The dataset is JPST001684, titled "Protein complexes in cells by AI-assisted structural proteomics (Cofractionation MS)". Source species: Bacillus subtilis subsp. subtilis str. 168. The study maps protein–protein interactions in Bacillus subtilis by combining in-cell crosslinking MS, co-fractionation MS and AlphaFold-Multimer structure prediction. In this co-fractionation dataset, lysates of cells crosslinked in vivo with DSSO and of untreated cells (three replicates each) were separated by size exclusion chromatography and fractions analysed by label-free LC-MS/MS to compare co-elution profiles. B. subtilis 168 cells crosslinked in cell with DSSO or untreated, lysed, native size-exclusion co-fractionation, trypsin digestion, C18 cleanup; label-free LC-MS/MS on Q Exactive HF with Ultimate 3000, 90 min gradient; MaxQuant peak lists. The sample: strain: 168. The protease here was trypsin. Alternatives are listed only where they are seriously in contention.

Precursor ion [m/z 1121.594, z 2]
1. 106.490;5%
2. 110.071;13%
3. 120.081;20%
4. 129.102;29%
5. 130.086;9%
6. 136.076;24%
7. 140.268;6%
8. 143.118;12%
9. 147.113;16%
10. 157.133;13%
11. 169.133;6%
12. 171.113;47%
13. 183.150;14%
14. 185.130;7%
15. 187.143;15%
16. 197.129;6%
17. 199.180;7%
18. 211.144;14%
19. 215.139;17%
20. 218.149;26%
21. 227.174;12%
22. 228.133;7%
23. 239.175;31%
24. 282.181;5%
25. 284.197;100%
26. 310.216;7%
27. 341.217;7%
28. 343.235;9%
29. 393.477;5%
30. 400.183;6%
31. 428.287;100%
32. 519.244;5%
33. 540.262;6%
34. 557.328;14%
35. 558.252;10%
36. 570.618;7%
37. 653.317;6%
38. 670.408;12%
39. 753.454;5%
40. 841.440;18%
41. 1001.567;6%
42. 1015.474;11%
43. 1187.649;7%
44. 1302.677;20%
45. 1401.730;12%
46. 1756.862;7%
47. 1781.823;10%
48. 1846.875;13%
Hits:
1. VAILGGGDSAVDWALM[+15.9949]LEPIAK (prob. 0.99)
Elemental formula: C101H164N24O31S
Calculated monoisotopic mass: 2241.1715 Da
Matched intensity: 68%
Backbone bonds with an ion: 11 of 21
Order not shown by the fragments: V1-A2, L4-A10, A14-M16, P19-I20
Fragment annotation:
1. 106.490;5% ?
2. 110.071;13% ?
3. 120.081;20% ?
4. 129.102;29% y1-H2O
5. 130.086;9% y1-NH3
6. 136.076;24% ?
7. 140.268;6% ?
8. 143.118;12% a2
9. 147.113;16% y1
10. 157.133;13% int(AI-CO)
11. 169.133;6% ?
12. 171.113;47% b2
13. 183.150;14% int(PI-CO)
14. 185.130;7% int(AI)
15. 187.143;15% ?
16. 197.129;6% ?
17. 199.180;7% int(IL-CO)
18. 211.144;14% int(PI)
19. 215.139;17% ?
20. 218.149;26% y2
21. 227.174;12% int(IL)
22. 228.133;7% int(LGG)
23. 239.175;31% ?
24. 282.181;5% int(PIA)
25. 284.197;100% b3
26. 310.216;7% ?
27. 341.217;7% int(ILGG)
28. 343.235;9% ?
29. 393.477;5% ?
30. 400.183;6% ?
31. 428.287;100% y4
32. 519.244;5% ?
33. 540.262;6% ?
34. 557.328;14% y5
35. 558.252;10% ?
36. 570.618;7% ?
37. 653.317;6% ?
38. 670.408;12% y6
39. 753.454;5% y7-CH4SO
40. 841.440;18% b10
41. 1001.567;6% y9
42. 1015.474;11% ?
43. 1187.649;7% y10
44. 1302.677;20% y11
45. 1401.730;12% y12
46. 1756.862;7% ?
47. 1781.823;10% ?
48. 1846.875;13% ?